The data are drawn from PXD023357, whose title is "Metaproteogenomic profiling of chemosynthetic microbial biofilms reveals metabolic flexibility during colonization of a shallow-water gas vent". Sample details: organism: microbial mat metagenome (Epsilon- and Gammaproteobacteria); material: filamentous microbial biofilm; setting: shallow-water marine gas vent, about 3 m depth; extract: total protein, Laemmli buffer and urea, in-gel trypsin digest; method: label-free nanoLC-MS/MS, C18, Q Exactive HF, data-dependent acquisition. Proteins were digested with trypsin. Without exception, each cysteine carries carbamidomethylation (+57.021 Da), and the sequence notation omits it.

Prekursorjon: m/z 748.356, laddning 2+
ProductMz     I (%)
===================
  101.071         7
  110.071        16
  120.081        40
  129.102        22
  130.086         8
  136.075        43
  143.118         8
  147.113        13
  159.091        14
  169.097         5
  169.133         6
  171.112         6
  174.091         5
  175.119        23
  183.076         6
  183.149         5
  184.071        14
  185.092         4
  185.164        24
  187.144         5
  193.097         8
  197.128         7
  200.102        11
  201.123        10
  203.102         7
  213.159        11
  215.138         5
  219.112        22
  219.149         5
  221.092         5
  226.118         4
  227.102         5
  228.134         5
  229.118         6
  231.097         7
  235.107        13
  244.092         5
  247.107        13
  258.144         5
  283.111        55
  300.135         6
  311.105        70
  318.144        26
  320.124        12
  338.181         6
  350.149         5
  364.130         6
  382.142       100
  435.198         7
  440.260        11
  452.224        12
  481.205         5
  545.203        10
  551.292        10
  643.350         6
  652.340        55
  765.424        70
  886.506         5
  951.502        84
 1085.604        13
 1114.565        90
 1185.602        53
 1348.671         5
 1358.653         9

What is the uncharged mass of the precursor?
1494.697 Da; that is (m/z − 1.00728) times 2.

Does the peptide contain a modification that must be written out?
Yes, as follows: oxidation on M1.

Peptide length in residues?
11 residues in total.

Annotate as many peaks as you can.
175.119 [y(1)], 338.181 [y(2)], 452.224 [y(3)], 551.292 [y(4)], 652.340 [y(5)], 765.424 [y(6)], 951.502 [y(7)], 1114.565 [y(8)], 1185.602 [y(9)], 1348.671 [y(10)], 311.105 [b(2)], 382.142 [b(3)], 545.203 [b(4)], 435.198 [y(3)-NH3], 247.107 [b(2)-CH4SO], 318.144 [b(3)-CH4SO], 364.130 [b(3)-H2O], 481.205 [b(4)-CH4SO], 283.111 [a(2)], 187.144 [internal IT-CO], 197.128 [internal IT-H2O], 201.123 [internal TV], 215.138 [internal IT], 235.107 [internal YA], 350.149 [internal YW], 136.075 [Imm-Y], 159.091 [Imm-W]

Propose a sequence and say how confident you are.
M(ox)YAYWITVNYR
Confidence in the match: confident

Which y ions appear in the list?
y1, y2, y3, y4, y5, y6, y7, y8, y9 and y10.

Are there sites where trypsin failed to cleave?
No missed sites.

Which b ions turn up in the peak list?
b2, b3 and b4.